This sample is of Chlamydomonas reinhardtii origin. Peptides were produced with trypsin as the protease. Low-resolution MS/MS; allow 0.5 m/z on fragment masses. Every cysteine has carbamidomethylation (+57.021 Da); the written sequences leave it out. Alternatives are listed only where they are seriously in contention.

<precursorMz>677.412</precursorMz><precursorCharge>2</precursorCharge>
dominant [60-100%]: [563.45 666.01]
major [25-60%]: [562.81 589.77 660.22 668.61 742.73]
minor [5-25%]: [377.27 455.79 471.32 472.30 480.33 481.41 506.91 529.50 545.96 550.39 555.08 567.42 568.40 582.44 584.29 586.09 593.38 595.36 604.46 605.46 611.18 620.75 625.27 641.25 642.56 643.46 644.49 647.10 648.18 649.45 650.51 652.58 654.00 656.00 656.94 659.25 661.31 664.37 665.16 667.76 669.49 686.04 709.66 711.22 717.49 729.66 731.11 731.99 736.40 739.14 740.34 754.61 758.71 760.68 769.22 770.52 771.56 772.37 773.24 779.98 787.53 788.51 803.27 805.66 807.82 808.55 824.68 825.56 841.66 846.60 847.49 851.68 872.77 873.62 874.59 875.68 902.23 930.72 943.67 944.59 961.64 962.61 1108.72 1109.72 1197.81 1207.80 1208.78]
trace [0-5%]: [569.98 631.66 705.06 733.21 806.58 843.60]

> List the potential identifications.
RPLTVPPLSFVK (very strong, 99%)

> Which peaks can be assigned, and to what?
480.33 y4 | 550.39 b5-NH3 | 567.42 b5 | 568.40 b5 13C | 593.38 y5 | 664.37 b6 | 668.61 precursor-H2O²⁺ | 770.52 y7-NH3 | 771.56 y7-NH3 13C | 787.53 y7 | 788.51 y7 13C | 846.60 a8 | 943.67 b9-H2O | 961.64 b9 | 962.61 b9 13C | 1108.72 b10 | 1109.72 b10 13C | 1197.81 y11 | 1207.80 b11 | 1208.78 b11 13C